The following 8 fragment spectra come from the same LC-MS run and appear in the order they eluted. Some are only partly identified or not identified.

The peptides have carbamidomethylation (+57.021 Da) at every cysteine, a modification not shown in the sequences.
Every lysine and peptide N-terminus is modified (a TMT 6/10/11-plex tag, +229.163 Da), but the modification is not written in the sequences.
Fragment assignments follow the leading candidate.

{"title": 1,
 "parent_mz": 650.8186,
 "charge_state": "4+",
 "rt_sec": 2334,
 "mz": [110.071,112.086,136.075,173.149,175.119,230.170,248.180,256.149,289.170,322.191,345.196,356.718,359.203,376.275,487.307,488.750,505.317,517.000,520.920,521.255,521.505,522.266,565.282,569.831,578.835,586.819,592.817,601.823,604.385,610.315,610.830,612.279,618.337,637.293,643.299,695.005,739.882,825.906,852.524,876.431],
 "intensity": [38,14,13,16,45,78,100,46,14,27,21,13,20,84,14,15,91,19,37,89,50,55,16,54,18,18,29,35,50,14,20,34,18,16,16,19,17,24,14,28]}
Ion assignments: y1+ +K 376.275, y2+ +E 505.317, y3+ +V 604.385, b8++ 610.315, y2-H2O+ 487.307, b6-H2O++ 488.750, b9-H3PO4++ 618.337, b11-H3PO4++ 739.882, b13-H3PO4++ 825.906, b14-H3PO4++ 876.431, immonium R-NH3 112.086, cleaved tag 230.170
What it could be:
  RSRSPT[Phospho]PQNQDGDTM[Oxidation]VEK - low, 60%
  RSRS[Phospho]PTPQNQDGDTM[Oxidation]VEK - very low, 25%
  something else - very low, 15%

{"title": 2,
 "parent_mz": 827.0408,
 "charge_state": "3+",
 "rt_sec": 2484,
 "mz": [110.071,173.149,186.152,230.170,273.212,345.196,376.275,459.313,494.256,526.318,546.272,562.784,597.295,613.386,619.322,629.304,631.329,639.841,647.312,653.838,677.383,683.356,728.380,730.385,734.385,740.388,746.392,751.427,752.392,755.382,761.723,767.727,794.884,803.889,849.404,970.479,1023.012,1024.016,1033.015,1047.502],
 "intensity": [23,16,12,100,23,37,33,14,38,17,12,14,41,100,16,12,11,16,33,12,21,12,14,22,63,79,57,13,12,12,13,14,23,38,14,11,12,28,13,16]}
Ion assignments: y1+ +K 376.275, y4+ +PGM[Oxidation] 677.383, b1+ +D 345.196, b4+ +GSG 546.272, b5+ +T 647.312, b8++ +PSR 494.256, b9++ +H 562.784, y2-CH4SO+ 459.313, y4-CH4SO+ 613.386, b5-H2O+ 629.304, b8-NH3+ 970.479, b10-H3PO4++ 597.295, b11-H3PO4++ 653.838, a5+ 619.322, immonium H 110.071, cleaved tag 230.170
What it could be:
  DGSGTPSRHS[Phospho]LSGSS[Phospho]PGM[Oxidation]K - low, 60%
  DGSGTPSRHS[Phospho]LSGS[Phospho]SPGM[Oxidation]K - very low, 20%
  DGSGTPSRHS[Phospho]LS[Phospho]GSSPGM[Oxidation]K - very low, 20%

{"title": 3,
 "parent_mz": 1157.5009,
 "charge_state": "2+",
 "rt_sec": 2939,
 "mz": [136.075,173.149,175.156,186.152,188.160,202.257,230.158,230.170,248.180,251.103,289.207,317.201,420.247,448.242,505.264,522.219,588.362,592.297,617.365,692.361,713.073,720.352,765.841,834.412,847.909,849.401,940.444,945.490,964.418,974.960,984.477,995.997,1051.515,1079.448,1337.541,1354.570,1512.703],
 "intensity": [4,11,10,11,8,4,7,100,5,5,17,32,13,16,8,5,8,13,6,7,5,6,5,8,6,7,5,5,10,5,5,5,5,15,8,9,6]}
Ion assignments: b1+ +S 317.201, b2+ +M 448.242, b3+ +G 505.264, b4+ +S 592.297, b5+ +Q 720.352, b6+ +E 849.401, b7+ +D 964.418, b8+ +D 1079.448, b11+ +SGN 1337.541, b12++ +K 847.909, y2-H2O+ 251.103, y5-H3PO4+ 522.219, a1+ 289.207, a2+ 420.247, a5+ 692.361, immonium Y 136.075, cleaved tag 230.170
What it could be:
  SMGSQEDDSGNKPSS[Phospho]YS - low, 40%
  SMGSQEDDSGNKPSSYS[Phospho] - very low, 30%
  SMGSQEDDSGNKPS[Phospho]SYS - very low, 25%

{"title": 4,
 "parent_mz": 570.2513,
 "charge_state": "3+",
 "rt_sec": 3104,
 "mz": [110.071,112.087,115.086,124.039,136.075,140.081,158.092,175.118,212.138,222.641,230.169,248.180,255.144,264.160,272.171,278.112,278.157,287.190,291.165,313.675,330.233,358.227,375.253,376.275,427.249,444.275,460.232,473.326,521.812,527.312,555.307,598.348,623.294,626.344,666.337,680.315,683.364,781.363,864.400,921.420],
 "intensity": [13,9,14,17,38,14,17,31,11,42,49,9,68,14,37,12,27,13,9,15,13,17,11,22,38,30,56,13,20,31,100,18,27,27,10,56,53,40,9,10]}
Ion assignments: y1+ +R 175.118, y2+ +P 272.171, y4+ +GM 460.232, y5+ +Y 623.294, y6+ +G 680.315, y7+ +T 781.363, b1+ +G 287.190, b2+ +A 358.227, y1-NH3+ 158.092, y2-NH3+ 255.144, y8-CH4SO+ 864.400, y9-CH4SO+ 921.420, b3-H3PO4+ 427.249, b4-H3PO4+ 555.307, b5-H3PO4+ 626.344, b6-H3PO4+ 683.364, a2+ 330.233, int GYG 278.112, immonium R-NH3 112.087, immonium Y 136.075, cleaved tag 230.169
What it could be:
  GAS[Phospho]QAGM[Oxidation]TGYGMPR - high, 99%

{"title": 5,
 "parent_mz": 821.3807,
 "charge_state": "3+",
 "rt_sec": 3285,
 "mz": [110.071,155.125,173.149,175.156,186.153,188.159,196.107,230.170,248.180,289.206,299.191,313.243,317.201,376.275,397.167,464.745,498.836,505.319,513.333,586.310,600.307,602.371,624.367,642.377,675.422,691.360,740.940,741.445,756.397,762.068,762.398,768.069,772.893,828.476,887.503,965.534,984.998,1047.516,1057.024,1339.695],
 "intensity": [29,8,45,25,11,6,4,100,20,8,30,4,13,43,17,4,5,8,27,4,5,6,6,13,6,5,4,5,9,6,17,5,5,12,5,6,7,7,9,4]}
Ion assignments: y1+ +K 376.275, y2+ +H 513.333, y3+ +E 642.377, y4+ +V 741.445, y5+ +S 828.476, y6+ +H 965.534, b1+ +S[Phospho] 397.167, y3-H2O+ 624.367, immonium H 110.071, cleaved tag 230.170
What it could be:
  S[Phospho]PYGSRS[Phospho]PFEHSVEHK - low, 55%
  S[Phospho]PYGS[Phospho]RSPFEHSVEHK - very low, 15%
  S[Phospho]PY[Phospho]GSRSPFEHSVEHK - very low, 10%
  something else - very low, 20%

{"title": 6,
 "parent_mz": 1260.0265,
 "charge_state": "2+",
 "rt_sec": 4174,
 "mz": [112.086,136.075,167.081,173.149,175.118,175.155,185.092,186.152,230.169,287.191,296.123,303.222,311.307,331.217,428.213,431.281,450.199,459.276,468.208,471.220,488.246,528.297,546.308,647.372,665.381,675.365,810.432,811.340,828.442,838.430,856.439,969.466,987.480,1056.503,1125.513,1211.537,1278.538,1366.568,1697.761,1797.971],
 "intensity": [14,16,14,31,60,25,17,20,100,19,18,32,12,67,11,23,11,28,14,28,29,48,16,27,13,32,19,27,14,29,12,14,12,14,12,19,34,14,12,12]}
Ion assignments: y1+ +R 175.118, y4+ +PSE 488.246, y6+ +YC 811.340, y11+ 1278.538, b1+ +T 331.217, b2+ +Q 459.276, b3+ +S 546.308, b5+ +FY 856.439, b6+ +M 987.480, y4-NH3+ 471.220, b3-H2O+ 528.297, b4-H2O+ 675.365, b5-H2O+ 838.430, b6-H2O+ 969.466, b7-H2O+ 1056.503, a1+ 303.222, a2+ 431.281, a5+ 828.442, int PS-H2O 167.081, int PS 185.092, int PGPSE 468.208, immonium R-NH3 112.086, immonium Y 136.075, cleaved tag 230.169
What it could be:
  TQSFYMSS[Phospho]PGPSEYCPSER - low, 60%
  TQSFYMS[Phospho]SPGPSEYCPSER - low, 40%

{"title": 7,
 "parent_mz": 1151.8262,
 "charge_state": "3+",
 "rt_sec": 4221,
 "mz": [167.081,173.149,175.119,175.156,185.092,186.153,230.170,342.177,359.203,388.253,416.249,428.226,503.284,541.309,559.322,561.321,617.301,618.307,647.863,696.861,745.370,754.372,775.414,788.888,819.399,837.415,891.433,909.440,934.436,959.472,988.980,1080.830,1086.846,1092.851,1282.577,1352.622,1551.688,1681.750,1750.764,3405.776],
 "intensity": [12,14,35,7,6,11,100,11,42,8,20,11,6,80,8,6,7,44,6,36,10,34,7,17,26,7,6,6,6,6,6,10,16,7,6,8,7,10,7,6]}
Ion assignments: y1+ +R 175.119, y3+ +PS 359.203, b1+ +W 416.249, b2+ +S 503.284, b3+ +D 618.307, b8++ 696.861, b9++ +D 754.372, y3-NH3+ 342.177, y4-H3PO4+ 428.226, y5-H3PO4+ 541.309, y7-H3PO4+ 819.399, y11-H3PO4+ 1282.577, y16-H3PO4+ 1681.750, b9-H2O++ 745.370, b10-H3PO4++ 788.888, b11-H3PO4++ 837.415, b13-H3PO4++ 909.440, a1+ 388.253, int PS-H2O 167.081, int PS 185.092, cleaved tag 230.170
What it could be:
  WSDSSKQDDS[Phospho]PSGASYGQDYDLS[Phospho]PSR - high, 98%

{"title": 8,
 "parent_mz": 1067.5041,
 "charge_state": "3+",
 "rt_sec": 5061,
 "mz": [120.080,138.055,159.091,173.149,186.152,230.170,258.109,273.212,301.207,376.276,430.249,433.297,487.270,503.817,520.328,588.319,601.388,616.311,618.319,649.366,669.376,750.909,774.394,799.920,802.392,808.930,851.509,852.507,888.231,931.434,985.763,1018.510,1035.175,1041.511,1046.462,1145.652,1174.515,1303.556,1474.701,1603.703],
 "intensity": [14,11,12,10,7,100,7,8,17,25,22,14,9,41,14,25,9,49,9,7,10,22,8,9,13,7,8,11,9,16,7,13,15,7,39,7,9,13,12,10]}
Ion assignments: y1+ +K 376.276, y2+ +G 433.297, y3+ +S 520.328, y4+ +E 649.366, y5++ +K 503.817, b1+ +A 301.207, b2+ +E 430.249, b3+ +G 487.270, b4+ +E 616.311, b5+ +W 802.392, b6+ +E 931.434, b7+ +D 1046.462, b8+ +Q 1174.515, b9+ +E 1303.556, y8-H3PO4++ 669.376, y9-H3PO4++ 750.909, a1+ 273.212, a4+ 588.319, a5+ 774.394, int QE 258.109, immonium F 120.080, immonium W 159.091, cleaved tag 230.170
What it could be:
  AEGEWEDQEALDYFS[Phospho]DKESGK - high, 98%

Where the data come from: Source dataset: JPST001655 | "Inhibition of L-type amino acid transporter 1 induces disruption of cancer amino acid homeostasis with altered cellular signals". The biological material was derived from Homo sapiens. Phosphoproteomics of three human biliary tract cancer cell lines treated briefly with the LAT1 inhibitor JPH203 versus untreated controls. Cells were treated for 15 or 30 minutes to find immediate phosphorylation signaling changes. Experimental condition: material: biliary tract cancer cells; strain: KKU-100; time: 15 min; extract: Fe(III)-IMAC phosphopeptide enrichment. Digestion protease: trypsin. Data acquired on Q Exactive.